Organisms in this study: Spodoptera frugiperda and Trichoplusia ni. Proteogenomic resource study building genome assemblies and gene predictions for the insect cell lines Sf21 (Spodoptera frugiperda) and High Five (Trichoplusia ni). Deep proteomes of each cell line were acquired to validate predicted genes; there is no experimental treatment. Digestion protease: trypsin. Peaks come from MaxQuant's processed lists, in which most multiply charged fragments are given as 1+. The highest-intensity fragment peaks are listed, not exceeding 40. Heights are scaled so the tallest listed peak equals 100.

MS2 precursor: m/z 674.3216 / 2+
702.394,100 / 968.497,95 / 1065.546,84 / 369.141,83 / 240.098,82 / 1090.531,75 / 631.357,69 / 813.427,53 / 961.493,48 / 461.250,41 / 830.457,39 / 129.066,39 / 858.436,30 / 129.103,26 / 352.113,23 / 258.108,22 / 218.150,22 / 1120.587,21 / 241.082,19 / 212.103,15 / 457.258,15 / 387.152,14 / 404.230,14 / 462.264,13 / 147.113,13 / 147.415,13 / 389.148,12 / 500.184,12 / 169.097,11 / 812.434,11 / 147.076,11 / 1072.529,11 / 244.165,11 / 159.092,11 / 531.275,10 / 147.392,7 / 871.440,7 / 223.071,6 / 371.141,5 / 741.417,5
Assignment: EQEMQAGLGWAK
Certainty: 99%
Next best: none
Calculated mass: 1346.6289 Da
Explained intensity: 68%
Bond coverage: 9 of 11
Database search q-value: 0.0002
Interpreted peaks:
- 702.39: y7
- 369.14: b3-H2O
- 240.10: b2-H2O
- 1090.53: y10
- 631.36: y6
- 813.43: y8-NH3
- 961.49: y9
- 461.25: y4
- 830.46: y8
- 129.07: AG internal
- 129.10: y1-H2O
- 258.11: b2
- 218.15: y2
- 241.08: b2-NH3
- 387.15: b3
- 404.23: y3
- 147.11: y1
- 389.15: QEM internal
- 500.18: b4-H2O
- 1072.53: y10-H2O
- 159.09: W immonium
- 371.14: QEM-H2O internal